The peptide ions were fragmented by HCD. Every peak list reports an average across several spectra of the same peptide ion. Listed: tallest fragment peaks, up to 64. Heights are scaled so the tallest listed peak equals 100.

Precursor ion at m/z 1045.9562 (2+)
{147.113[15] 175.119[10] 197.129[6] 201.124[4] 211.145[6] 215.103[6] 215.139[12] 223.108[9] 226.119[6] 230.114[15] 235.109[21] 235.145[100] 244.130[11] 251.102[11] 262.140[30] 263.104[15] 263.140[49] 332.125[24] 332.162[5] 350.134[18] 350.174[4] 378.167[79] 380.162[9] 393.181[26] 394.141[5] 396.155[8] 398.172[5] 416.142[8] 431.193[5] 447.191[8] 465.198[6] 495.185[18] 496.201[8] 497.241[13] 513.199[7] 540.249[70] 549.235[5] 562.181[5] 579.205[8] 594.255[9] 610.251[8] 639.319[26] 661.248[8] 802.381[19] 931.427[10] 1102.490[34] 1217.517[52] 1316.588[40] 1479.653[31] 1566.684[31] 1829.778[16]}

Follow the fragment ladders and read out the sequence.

Precursor m/z 1045.9562 at 2+ works out to 2089.898 Da neutral mass.

y series, C-terminal residue first, counted from water plus a proton (19.018):
y1 147.113: +128.095 = K
y2 262.140: +115.027 = D
y3 393.181: +131.041 = M
y4 540.249: +147.068 = F
y5 639.319: +99.070 = V
y6 802.381: +163.062 = Y
y7 931.427: +129.046 = E
y9 1102.490: +171.063 = maybe G + N; order not shown
y10 1217.517: +115.027 = D
y11 1316.588: +99.071 = V
y12 1479.653: +163.065 = Y
y13 1566.684: +87.031 = S
From the end of the y ladder to the whole peptide (MH+): 524.22 = a gap, left open

b series, reading in from the N-terminus, initial value a proton (1.007):
b2 263.140: +262.133 = maybe V + Y; order not shown
b3 378.167: +115.027 = D
b(n) 1829.778: +1451.611 = a gap, left open
From the end of the b ladder to the whole peptide (MH+, less water): 243.12 = maybe D + K, or G + W, or R + S; order not shown

Joining the ladders at b 378.167 and y 1566.684: 147.06 = F

That gives [262.133]DFSYVD[171.063]EYVFMDK; these steps do not settle the rest.

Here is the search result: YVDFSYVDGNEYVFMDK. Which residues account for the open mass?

262.133: YV, 262.132 by calculation
171.063: GN, 171.064 by calculation
Its calculated mass is 2089.898 Da, and the precursor gives 2089.898.

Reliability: secure
Peaks accounted for:
y(1): 147.11
internal VD: 215.10
internal SY-CO: 223.11
internal FS: 235.11
a(2): 235.15
y(2)-H2O: 244.13
internal SY: 251.10
y(2): 262.14
internal DF: 263.10
b(2): 263.14
internal DFS-H2O: 332.13
internal DFS: 350.13
a(3): 350.17
b(3): 378.17
internal FSY-H2O: 380.16
y(3): 393.18
internal FMD: 394.14
internal FSY: 398.17
internal DGNE: 416.14
internal SYVD: 465.20
internal FSYV: 497.24
internal DFSY: 513.20
y(4): 540.25
b(5)-H2O: 594.26
y(5): 639.32
y(6): 802.38
y(7): 931.43
y(9): 1102.49
y(10): 1217.52
y(11): 1316.59
y(12): 1479.65
y(13): 1566.68
b(15): 1829.78